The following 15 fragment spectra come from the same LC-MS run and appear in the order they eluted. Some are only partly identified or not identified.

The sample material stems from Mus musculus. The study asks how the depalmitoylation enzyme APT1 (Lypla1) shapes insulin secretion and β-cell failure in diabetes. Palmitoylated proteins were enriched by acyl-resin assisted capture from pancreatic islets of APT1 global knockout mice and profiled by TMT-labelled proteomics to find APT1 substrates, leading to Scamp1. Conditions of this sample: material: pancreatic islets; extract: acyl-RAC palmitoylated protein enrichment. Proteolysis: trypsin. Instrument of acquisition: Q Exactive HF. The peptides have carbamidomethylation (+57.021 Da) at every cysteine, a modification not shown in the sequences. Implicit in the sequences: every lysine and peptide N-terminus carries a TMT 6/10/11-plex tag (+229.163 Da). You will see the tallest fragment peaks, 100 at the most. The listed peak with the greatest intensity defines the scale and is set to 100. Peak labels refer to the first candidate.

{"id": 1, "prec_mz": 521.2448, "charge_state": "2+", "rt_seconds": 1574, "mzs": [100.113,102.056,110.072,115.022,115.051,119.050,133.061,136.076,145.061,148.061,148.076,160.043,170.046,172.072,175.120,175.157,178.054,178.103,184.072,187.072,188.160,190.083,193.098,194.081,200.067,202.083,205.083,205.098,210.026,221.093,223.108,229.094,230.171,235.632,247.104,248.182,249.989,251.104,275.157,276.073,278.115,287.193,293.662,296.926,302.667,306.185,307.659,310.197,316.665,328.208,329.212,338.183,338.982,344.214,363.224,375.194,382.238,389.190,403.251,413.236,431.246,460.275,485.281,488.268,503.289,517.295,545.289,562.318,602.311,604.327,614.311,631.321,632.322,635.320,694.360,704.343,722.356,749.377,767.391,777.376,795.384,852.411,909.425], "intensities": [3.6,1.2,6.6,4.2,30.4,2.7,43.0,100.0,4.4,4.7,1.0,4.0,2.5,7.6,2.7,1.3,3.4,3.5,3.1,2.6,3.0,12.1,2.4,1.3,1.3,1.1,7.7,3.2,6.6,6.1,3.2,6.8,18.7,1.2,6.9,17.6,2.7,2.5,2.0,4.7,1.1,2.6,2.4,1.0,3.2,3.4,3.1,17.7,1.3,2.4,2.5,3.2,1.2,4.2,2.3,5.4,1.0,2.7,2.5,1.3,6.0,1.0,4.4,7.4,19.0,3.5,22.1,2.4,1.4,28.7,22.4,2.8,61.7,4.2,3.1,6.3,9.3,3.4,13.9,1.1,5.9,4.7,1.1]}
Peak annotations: y(2) +GG 133.06, y(3) +G 190.08, y(4) +G 247.10, b(1) +G 287.19, b(2) +G 344.21, b(3) +S 431.25, b(4) +G 488.27, b(5) +G 545.29, b(6) +S 632.32, b(7) +Y 795.38, b(8) +G 852.41, b(9) +G 909.43, y(2)-H2O 115.05, y(3)-H2O 172.07, y(4)-H2O 229.09, b(3)-H2O 413.24, b(6)-H2O 614.31, b(7)-H2O 777.38, a(3) 403.25, a(4) 460.28, a(5) 517.30, a(6) 604.33, a(7) 767.39, internal GS 145.06, internal GSG-H2O 184.07, internal YG-CO 193.10, internal GSG 202.08, internal YG 221.09, internal SY-CO 223.11, internal SY 251.10, internal YGG 278.12, immonium Y 136.08, tag ion 230.17
Rank 1: GGSGGSYGGGG - 99%
Elemental formula: C39[13C]4H65N12[15N]O17; Precursor mass error: +2.4 ppm

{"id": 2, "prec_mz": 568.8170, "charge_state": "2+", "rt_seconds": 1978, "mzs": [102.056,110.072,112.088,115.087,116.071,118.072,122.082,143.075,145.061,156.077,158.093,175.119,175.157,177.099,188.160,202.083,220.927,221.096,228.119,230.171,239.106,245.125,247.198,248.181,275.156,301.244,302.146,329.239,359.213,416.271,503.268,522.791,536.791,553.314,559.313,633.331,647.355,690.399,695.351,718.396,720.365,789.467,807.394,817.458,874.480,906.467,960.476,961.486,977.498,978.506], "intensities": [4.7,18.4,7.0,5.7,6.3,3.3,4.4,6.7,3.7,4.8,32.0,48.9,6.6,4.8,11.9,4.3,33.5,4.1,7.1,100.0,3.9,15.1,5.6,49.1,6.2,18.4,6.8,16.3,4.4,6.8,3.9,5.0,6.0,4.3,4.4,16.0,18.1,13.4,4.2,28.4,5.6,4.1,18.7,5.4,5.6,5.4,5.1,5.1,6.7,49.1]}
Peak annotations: y(1) +R 175.12, y(7) 633.33, y(8) +S 720.37, y(9) +S 807.39, b(1) +V 329.24, b(2) +S 416.27, b(5) +SSG 647.36, b(6) +A 718.40, b(7) +V 817.46, b(8) +G 874.48, y(1)-NH3 158.09, y(2)-NH3 245.13, y(3)-NH3 302.15, a(1) 301.24, a(6) 690.40, a(7) 789.47, precursor-H2O^2 559.31, immonium R-NH3 112.09, tag ion 230.17
Rank 1: VSSSGAVGSR selected as M+1 - 99%
Elemental formula: C43[13C]4H83N14[15N]O17

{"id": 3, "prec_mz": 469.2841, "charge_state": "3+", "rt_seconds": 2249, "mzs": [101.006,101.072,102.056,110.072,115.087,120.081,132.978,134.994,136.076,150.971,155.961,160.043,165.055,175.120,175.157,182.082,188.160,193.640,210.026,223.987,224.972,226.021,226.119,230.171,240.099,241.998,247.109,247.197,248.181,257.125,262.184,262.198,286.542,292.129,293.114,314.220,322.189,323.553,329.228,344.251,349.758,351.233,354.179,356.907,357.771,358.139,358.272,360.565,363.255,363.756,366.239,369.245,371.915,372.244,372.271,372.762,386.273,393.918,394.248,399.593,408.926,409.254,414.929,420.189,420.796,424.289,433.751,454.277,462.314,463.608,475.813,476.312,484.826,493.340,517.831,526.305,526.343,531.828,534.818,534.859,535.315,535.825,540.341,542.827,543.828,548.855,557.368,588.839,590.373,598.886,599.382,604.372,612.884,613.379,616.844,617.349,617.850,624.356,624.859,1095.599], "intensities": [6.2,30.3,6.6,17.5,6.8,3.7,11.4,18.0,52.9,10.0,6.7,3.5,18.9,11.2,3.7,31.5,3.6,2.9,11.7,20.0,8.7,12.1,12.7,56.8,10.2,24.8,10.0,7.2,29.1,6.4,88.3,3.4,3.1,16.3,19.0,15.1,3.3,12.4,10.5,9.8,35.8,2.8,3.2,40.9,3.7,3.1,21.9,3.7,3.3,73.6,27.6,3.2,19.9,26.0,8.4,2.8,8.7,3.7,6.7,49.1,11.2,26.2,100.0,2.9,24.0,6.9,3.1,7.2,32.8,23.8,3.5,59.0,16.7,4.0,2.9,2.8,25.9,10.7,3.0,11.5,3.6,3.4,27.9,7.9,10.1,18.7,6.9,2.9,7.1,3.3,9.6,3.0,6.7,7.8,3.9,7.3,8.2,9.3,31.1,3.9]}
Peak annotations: y(1) +Y 182.08, b(1) +R 386.27, b(1)^2 193.64, b(2)^2 +K 372.27, b(3)^2 +P 420.80, b(4)^2 +Q 484.83, b(5)^2 +Q 548.86, b(6)^2 +Q 612.88, y(2)-H2O 292.13, y(2)-NH3 293.11, y(3)-H2O 420.19, b(2)-NH3^2 363.76, b(4)-NH3^2 476.31, b(5)-NH3^2 540.34, b(6)-NH3^2 604.37, precursor-NH3^3 463.61, internal PQQ 354.18, immonium Q 101.07, immonium Y 136.08, tag ion 230.17
Rank 1: RKPQQQY - 98%
Elemental formula: C57[13C]8H106N16[15N]2O16; Precursor mass error: +4.4 ppm

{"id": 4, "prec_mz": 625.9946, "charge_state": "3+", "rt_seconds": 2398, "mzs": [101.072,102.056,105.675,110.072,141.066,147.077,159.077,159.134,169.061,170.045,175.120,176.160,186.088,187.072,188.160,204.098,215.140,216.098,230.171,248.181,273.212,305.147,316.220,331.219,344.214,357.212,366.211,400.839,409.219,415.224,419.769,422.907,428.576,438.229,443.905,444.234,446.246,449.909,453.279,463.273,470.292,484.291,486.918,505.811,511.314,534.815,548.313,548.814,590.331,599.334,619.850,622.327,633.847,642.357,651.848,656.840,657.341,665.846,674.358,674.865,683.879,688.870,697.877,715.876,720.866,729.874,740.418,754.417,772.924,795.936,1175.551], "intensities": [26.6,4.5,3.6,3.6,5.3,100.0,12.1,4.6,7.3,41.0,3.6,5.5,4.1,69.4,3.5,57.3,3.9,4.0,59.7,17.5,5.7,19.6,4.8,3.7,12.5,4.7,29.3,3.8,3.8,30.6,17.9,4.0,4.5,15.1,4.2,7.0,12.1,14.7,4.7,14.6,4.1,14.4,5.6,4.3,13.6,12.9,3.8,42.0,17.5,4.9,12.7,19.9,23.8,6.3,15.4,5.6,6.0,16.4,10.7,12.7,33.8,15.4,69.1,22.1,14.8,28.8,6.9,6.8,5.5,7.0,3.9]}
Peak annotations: y(1) +Q 147.08, y(2) +G 204.10, y(3) +T 305.15, b(1) +N 344.21, b(3)^2 +HK 419.77, b(4)^2 +E 484.29, b(5)^2 +E 548.81, b(6)^2 +M(ox) 622.33, b(7)^2 +S 665.85, b(8)^2 +Q 729.87, y(2)-H2O 186.09, y(2)-NH3 187.07, b(7)-H2O^2 656.84, b(8)-H2O^2 720.87, a(1) 316.22, a(2) 453.28, immonium Q 101.07, immonium E 102.06, immonium H 110.07, tag ion 230.17, b(7)-H2O^2 13C 657.34
Rank 1: NHKEEM(ox)SQLTGQ - 99%
Elemental formula: C72[13C]8H132N20[15N]2O27S; Precursor mass error: +3.1 ppm

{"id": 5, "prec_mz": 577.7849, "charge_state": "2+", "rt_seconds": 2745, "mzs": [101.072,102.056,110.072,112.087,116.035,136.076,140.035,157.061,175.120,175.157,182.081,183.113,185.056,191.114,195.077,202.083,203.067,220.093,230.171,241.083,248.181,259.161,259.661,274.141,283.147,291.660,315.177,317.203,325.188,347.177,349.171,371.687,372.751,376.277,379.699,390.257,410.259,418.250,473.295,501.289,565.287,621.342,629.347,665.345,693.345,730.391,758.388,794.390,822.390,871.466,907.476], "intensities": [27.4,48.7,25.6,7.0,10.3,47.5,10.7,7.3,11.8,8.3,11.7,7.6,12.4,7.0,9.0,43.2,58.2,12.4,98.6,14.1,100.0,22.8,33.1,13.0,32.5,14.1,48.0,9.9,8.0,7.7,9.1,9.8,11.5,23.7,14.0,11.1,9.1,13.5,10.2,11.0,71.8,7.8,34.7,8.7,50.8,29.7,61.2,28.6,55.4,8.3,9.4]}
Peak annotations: y(2) +NS 220.09, b(1) +S 317.20, b(2) +T 418.25, b(3) +M(ox) 565.29, b(4) +Q 693.35, b(5) +E 822.39, y(2)-H2O 202.08, y(2)-NH3 203.07, b(3)-CH4SO 501.29, b(4)-CH4SO 629.35, b(5)-CH4SO 758.39, a(2) 390.26, a(5) 794.39, immonium Q 101.07, immonium E 102.06, tag ion 230.17
Rank 1: STM(ox)QELNS - 99%
Elemental formula: C43[13C]4H80N11[15N]O19S; Precursor mass error: +5.6 ppm

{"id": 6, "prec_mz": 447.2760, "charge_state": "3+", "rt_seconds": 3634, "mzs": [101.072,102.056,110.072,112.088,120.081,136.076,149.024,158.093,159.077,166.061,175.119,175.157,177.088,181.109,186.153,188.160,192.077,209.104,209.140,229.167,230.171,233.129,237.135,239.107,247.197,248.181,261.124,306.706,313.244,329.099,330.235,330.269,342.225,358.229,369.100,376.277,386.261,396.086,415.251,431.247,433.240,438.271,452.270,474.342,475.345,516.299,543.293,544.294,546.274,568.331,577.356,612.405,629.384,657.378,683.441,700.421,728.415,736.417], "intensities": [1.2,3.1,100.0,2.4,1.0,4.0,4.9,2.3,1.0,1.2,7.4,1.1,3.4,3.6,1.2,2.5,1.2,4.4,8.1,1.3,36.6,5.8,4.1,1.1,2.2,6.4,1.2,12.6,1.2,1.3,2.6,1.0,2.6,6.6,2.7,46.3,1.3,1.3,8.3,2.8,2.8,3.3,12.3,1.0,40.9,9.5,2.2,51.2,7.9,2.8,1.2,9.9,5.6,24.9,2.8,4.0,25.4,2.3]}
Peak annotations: y(1) +K 376.28, y(2) +V 475.35, y(3) +H 612.41, y(3)^2 306.71, y(4) +A 683.44, y(4)^2 342.23, b(1) +Q 358.23, b(2) +G 415.25, b(3) +E 544.29, b(4) +I 657.38, b(5) +A 728.42, b(6)^2 +H 433.24, a(1) 330.24, a(3) 516.30, a(4) 629.38, a(5) 700.42, internal AH-CO 181.11, internal AH 209.10, internal HV-CO 209.14, internal HV 237.14, immonium Q 101.07, immonium E 102.06, immonium H 110.07, tag ion 230.17
Rank 1: QGEIAHVK - 99%
Elemental formula: C54[13C]8H104N14[15N]2O16; Precursor mass error: +2.7 ppm

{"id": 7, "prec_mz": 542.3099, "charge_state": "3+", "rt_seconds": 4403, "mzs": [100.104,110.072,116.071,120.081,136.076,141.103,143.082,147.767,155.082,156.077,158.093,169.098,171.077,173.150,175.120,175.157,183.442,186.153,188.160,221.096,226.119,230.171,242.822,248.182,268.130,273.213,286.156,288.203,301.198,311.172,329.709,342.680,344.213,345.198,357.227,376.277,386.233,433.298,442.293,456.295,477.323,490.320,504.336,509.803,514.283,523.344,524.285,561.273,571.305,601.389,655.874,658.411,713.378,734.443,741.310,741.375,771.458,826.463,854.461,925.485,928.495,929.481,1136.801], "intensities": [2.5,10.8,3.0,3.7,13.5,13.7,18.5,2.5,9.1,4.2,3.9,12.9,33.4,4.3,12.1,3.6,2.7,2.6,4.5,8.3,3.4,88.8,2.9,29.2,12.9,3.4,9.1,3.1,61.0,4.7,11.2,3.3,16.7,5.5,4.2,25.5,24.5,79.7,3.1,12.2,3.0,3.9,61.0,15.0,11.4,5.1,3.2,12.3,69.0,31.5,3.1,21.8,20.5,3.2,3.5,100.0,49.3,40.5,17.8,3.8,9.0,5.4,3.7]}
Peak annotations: y(1) +K 376.28, y(2) +G 433.30, y(3) +A 504.34, y(4) +P 601.39, y(4)^2 301.20, y(5) +G 658.41, y(5)^2 329.71, y(6) +P(ox) 771.46, y(6)^2 386.23, b(2) +GG 344.21, b(4) +P(ox)G 514.28, b(5) +G 571.31, b(7) +P(ox)G 741.38, b(8) +L 854.46, a(7) 713.38, a(8) 826.46, internal PA-CO 141.10, internal GP(ox)-CO 143.08, internal GP 155.08, internal PA 169.10, internal GP(ox) 171.08, internal GPA 226.12, internal P(ox)GP 268.13, tag ion 230.17
Rank 1: GGP(ox)GGP(ox)GLP(ox)GPAGK - 75%

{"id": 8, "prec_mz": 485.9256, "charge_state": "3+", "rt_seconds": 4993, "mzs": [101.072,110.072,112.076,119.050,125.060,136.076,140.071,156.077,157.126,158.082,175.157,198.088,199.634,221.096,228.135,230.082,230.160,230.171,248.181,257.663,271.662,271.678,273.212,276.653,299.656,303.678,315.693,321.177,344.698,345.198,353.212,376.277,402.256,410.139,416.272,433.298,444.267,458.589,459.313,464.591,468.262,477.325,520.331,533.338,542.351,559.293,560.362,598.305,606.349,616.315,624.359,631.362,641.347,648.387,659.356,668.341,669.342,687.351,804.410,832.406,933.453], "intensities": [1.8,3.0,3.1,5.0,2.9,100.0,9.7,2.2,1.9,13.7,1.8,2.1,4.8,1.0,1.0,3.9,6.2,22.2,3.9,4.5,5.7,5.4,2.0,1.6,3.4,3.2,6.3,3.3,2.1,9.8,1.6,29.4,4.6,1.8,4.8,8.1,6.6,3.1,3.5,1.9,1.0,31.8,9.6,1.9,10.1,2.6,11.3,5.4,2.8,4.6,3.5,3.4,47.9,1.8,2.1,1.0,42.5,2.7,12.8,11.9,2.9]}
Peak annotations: none
Rank 1: no peptide assigned

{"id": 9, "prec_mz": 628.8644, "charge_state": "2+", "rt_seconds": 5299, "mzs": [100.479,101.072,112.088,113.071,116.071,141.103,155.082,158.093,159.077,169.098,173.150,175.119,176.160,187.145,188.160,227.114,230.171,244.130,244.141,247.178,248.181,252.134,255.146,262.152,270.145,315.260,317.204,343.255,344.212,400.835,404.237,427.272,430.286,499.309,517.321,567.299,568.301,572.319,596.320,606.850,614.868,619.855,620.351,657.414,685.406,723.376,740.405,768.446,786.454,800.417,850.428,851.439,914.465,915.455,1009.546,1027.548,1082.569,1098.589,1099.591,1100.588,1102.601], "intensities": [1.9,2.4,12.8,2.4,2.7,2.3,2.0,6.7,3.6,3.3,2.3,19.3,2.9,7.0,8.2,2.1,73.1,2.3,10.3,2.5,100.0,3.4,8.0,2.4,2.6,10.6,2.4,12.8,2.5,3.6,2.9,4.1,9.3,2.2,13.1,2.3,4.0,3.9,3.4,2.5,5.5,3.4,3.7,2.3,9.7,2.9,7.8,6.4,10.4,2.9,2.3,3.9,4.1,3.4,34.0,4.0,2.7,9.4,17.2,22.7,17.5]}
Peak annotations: y(1) +R 175.12, y(2) +S(-h2o) 244.14, y(5) +TLN 572.32, y(7) +PA 740.41, y(9) +SS 914.47, b(1) +L 343.26, b(2) +S 430.29, b(3) +S 517.32, b(5) +PA 685.41, b(6) +T 786.45, y(1)-NH3 158.09, y(2)-NH3 227.11, y(7)-NH3 723.38, b(3)-H2O 499.31, b(6)-H2O 768.45, a(1) 315.26, a(5) 657.41, precursor-H2O^2 619.86, precursor-NH3^2 620.35, internal PAT-H2O 252.13, internal PAT 270.15, immonium R-NH3 112.09, tag ion 230.17
Rank 1: LSSPATLNS(-h2o)R - 85%
Elemental formula: C51[13C]4H94N15[15N]O17; Precursor mass error: +4.4 ppm

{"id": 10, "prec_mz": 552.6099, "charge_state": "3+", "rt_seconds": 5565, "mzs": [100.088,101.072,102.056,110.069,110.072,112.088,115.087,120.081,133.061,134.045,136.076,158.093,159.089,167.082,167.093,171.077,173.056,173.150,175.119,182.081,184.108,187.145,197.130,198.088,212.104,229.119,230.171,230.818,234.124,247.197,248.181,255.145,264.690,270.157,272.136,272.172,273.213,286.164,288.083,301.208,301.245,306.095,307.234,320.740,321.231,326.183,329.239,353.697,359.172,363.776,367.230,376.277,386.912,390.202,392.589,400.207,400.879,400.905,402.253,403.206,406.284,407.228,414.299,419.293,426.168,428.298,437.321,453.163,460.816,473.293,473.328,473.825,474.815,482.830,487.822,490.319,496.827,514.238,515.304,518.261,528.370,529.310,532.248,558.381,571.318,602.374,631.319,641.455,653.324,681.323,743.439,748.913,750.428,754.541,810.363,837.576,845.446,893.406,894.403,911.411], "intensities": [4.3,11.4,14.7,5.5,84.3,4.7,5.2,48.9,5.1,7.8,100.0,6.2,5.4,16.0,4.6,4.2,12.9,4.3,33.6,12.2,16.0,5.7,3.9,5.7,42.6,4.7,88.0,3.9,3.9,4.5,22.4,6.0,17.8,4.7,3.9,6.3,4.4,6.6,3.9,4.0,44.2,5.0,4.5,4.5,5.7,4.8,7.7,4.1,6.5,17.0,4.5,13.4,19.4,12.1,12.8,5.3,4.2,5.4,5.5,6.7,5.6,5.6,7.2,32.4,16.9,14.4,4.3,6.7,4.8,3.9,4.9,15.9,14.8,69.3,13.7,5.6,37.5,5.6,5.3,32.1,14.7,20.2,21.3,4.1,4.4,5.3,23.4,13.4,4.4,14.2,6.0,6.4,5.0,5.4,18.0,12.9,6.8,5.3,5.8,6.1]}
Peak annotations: y(1) +R 175.12, y(3) +NN 403.21, y(4) +E 532.25, y(5) +V 631.32, y(7) +TL 845.45, b(1) +C 390.20, b(2) +Q 518.26, b(3) +Y 681.32, b(4) +E 810.36, b(5) +T 911.41, y(1)-NH3 158.09, y(2)-NH3 272.14, y(4)-H2O 514.24, b(5)-H2O 893.41, a(3) 653.32, immonium Q 101.07, immonium E 102.06, immonium R-NH3 112.09, immonium Y 136.08, tag ion 230.17, b(5)-H2O 13C 894.40
Rank 1: CQYETLVENNR selected as M+1 - 99%
Elemental formula: C66[13C]4H112N19[15N]O24S

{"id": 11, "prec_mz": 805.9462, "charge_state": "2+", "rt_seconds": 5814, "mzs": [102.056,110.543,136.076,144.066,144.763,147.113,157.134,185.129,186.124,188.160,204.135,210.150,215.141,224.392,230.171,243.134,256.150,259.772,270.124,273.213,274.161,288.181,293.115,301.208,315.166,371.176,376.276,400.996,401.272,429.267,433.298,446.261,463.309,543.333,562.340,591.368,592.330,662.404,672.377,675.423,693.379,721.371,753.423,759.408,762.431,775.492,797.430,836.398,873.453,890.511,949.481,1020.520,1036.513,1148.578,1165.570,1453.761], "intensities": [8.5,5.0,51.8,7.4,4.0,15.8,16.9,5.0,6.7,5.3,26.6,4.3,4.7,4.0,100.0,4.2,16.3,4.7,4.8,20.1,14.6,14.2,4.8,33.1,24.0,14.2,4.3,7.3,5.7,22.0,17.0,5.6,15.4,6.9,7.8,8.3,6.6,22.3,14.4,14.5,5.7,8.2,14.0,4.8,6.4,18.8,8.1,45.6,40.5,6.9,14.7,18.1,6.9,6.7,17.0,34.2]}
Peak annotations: y(2) +KS 463.31, y(3) +Q 591.37, y(4) +A 662.40, y(5) +I 775.49, y(6) +D 890.51, b(1) +A 301.21, b(2) +Q 429.27, b(3) +Y 592.33, b(4) +E 721.37, b(5) +D 836.40, b(6) +I 949.48, b(7) +A 1020.52, b(8) +Q 1148.58, b(9)^2 +K 753.42, a(1) 273.21, a(2) 401.27, a(4) 693.38, precursor-NH3^2 797.43, immonium E 102.06, immonium Y 136.08, tag ion 230.17
Rank 1: AQYEDIAQKS - 99%
Elemental formula: C65[13C]8H117N15[15N]2O23; Precursor mass error: +3.8 ppm

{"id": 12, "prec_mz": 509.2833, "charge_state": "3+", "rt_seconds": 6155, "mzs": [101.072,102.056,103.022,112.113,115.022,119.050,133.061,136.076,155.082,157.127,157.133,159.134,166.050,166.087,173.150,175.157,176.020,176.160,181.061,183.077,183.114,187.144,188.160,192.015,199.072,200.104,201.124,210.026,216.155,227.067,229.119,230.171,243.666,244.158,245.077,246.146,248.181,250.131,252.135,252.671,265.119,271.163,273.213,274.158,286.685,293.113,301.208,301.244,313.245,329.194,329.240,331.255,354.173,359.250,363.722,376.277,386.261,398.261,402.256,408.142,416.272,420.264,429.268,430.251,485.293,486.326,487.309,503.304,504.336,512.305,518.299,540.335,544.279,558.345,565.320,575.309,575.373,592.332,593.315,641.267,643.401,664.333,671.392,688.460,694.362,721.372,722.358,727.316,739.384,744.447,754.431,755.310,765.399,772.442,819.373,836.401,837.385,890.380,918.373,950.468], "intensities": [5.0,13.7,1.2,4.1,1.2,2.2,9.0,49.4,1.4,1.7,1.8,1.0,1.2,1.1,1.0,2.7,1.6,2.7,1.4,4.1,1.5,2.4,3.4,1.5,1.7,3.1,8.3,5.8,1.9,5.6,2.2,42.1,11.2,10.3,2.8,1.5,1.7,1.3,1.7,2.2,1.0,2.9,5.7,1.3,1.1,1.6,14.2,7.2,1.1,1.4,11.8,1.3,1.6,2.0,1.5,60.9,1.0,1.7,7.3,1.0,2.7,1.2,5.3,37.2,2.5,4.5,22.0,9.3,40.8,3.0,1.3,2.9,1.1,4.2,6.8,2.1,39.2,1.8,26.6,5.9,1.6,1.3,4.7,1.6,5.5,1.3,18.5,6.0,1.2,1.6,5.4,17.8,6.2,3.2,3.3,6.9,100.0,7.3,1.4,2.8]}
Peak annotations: y(1) +K 376.28, b(1) +A 301.21, b(2) +E 430.25, b(3) +Y 593.32, b(4) +E 722.36, y(1)-NH3 359.25, b(3)-H2O 575.31, a(1) 273.21, a(3) 565.32, a(4) 694.36, immonium E 102.06, immonium Y 136.08, tag ion 230.17
Rank 1: AEYEERAAK selected as M+1 - 90%
Elemental formula: C61[13C]8H111N15[15N]2O21

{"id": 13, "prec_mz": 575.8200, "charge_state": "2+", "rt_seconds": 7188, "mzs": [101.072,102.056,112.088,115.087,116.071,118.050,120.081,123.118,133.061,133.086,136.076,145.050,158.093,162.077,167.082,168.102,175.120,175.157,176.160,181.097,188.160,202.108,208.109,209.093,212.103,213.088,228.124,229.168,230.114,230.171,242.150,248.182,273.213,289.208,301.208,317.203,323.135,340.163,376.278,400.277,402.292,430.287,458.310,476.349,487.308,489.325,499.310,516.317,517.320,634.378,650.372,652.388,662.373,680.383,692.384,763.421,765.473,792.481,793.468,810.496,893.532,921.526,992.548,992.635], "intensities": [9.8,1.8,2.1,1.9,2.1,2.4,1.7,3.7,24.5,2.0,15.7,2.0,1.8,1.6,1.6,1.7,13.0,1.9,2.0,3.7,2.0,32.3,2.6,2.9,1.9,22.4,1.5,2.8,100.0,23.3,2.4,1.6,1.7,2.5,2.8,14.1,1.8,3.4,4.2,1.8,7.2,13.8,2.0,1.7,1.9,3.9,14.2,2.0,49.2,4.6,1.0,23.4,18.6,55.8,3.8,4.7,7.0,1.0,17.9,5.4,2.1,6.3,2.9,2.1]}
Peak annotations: y(1) +N 133.06, y(2) +P 230.11, b(1) +S 317.20, b(2) +I 430.29, b(3) +S 517.32, b(4) +Y 680.38, b(5) +I 793.47, b(6) +Q 921.53, y(2)-H2O 212.10, y(2)-NH3 213.09, y(3)-H2O 340.16, b(3)-H2O 499.31, b(4)-H2O 662.37, a(1) 289.21, a(2) 402.29, a(3) 489.33, a(4) 652.39, a(5) 765.47, a(6) 893.53, internal IQ 242.15, immonium Q 101.07, immonium Y 136.08, tag ion 230.17
Rank 1: SISYIQPN - 99%
Elemental formula: C49[13C]4H84N11[15N]O16; Precursor mass error: +1.9 ppm

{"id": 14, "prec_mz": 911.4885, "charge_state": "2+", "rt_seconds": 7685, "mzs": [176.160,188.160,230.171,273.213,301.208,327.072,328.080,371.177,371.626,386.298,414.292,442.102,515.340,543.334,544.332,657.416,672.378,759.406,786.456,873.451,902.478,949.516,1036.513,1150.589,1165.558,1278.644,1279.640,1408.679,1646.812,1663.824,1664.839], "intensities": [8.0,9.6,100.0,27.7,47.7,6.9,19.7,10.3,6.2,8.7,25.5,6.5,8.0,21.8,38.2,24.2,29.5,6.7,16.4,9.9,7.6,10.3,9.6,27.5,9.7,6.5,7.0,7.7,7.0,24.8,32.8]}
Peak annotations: y(3) +E(-h2o)GK 544.33, y(4) +L 657.42, y(5) +E 786.46, y(6) +Y 949.52, y(8) +SN 1150.59, y(9) +E 1279.64, y(10) +E 1408.68, b(1) +A 301.21, b(2) +L 414.29, b(3) +E 543.33, b(4) +E 672.38, b(5) +S 759.41, b(6) +N 873.45, b(7) +Y 1036.51, b(8) +E 1165.56, b(9) +L 1278.64, a(1) 273.21, a(2) 386.30, a(3) 515.34, precursor-H2O^2 902.48, tag ion 230.17
Rank 1: ALEESNYELE(-h2o)GK - 90%
Elemental formula: C75[13C]8H130N16[15N]2O27; Precursor mass error: +3.4 ppm

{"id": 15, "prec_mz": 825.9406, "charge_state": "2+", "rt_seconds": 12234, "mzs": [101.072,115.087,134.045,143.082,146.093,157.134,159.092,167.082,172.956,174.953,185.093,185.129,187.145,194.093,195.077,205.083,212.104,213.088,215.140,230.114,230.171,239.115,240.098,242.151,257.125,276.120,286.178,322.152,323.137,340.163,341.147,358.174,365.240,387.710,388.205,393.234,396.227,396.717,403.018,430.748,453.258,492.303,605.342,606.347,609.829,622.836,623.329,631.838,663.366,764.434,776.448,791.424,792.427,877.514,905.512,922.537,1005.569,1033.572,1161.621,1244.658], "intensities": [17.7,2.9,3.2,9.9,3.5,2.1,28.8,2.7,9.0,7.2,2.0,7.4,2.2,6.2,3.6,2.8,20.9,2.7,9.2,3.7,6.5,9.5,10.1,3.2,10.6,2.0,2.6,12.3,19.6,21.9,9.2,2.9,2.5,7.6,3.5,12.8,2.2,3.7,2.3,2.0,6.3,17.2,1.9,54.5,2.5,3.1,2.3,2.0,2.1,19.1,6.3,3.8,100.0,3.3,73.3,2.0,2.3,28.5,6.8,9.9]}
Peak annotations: y(1) +N(deam) 134.05, y(2) +A 205.08, y(3) +A 276.12, b(1) +Y 393.23, b(2) +V 492.30, b(3) +N 606.35, b(4) +W 792.43, b(5) +I 905.51, b(6) +Q 1033.57, b(7) +Q 1161.62, b(8)-H2O 1244.66, a(1) 365.24, a(4) 764.43, a(5) 877.51, a(6) 1005.57, internal AA-CO 115.09, internal AA 143.08, internal IA-CO 157.13, internal IA 185.13, internal TI-CO 187.15, internal QT-H2O 212.10, internal TI 215.14, internal QT 230.11, internal IQ 242.15, internal QQ 257.13, internal TIA 286.18, internal QQT-H2O 340.16, internal QQT 358.17, immonium Q 101.07, immonium W 159.09, tag ion 230.17
Rank 1: YVNWIQQTIAAN(deam) - 99%
Elemental formula: C73[13C]4H116N17[15N]O22; Precursor mass error: +3.0 ppm